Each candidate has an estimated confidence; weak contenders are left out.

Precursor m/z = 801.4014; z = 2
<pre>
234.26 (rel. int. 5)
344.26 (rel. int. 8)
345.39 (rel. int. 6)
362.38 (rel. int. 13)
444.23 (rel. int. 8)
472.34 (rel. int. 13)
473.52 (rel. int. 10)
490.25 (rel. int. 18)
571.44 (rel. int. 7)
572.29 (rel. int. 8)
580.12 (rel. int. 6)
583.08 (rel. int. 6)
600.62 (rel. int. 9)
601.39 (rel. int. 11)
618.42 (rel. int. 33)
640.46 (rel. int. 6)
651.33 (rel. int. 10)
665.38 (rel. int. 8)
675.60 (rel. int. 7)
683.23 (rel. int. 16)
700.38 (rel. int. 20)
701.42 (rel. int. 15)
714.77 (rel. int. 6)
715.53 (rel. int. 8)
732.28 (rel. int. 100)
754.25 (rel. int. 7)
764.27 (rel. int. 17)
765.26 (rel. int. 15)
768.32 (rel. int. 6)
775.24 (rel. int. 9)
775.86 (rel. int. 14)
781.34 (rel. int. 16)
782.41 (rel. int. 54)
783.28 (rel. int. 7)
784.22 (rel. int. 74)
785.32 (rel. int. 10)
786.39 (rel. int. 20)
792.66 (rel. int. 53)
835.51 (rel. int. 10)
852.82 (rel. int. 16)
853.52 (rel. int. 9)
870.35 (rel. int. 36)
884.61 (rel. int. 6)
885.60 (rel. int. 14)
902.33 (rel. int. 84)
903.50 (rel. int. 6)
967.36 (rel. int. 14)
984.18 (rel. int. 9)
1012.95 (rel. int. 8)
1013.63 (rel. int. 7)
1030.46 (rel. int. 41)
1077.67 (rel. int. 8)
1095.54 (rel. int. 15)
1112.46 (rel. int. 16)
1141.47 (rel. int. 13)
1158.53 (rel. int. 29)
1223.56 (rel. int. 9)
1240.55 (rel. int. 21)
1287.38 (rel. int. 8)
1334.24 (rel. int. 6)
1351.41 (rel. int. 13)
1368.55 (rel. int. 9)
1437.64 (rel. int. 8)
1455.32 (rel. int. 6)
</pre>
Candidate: LSNEQQVANQQQSK
Certainty: 0.99
Other possibilities: none found
Precursor error: +4.8 ppm
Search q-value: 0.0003
Protein's organism: Acetobacterium wieringae
Neutral mass: 1600.788 Da
Residues the ladder does not order: L1-E4, V7-A8, S13-K14
Annotation: y2 at 234.26 | b4 at 444.23 | y4 at 490.25 | b5 at 572.29 | y5 at 618.42 | b6-NH3 at 683.23 | b6 at 700.38 | y6 at 732.28 | b7-H2O at 781.34 | b7-NH3 at 782.41 | b7-NH3 M+1 at 783.28 | y7-NH3 at 786.39 | parent-H2O 2+ at 792.66 | b8 at 870.35 | y8 at 902.33 | y8 M+1 at 903.50 | b9-NH3 at 967.36 | y9 at 1030.46 | b10-NH3 at 1095.54 | b10 at 1112.46 | y10-NH3 at 1141.47 | y10 at 1158.53 | b11-NH3 at 1223.56 | b11 at 1240.55 | b12 at 1368.55 | b13-H2O at 1437.64

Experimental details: Species in the dataset: Acetobacterium wieringae and Anaerotignum neopropionicum DSM 3847. Conditions of this sample: strain: Acetobacterium wieringae strain JM + Anaerotignum neopropionicum DSM 3847; material: cell pellet; treatment: carbon monoxide with 20 mM acetate; medium: basal medium with 1 mM formate, 0.1 g/L yeast extract, 20 mM acetate, CO/N2/CO2 (50:30:20) headspace; time: day 4; extract: SDS lysate, in-gel trypsin digest; fraction: gel slice 1. Cleaved with trypsin. Acquisition details: instrument LTQ Orbitrap, fragmentation CID. Low-resolution MS/MS; allow 0.5 m/z on fragment masses.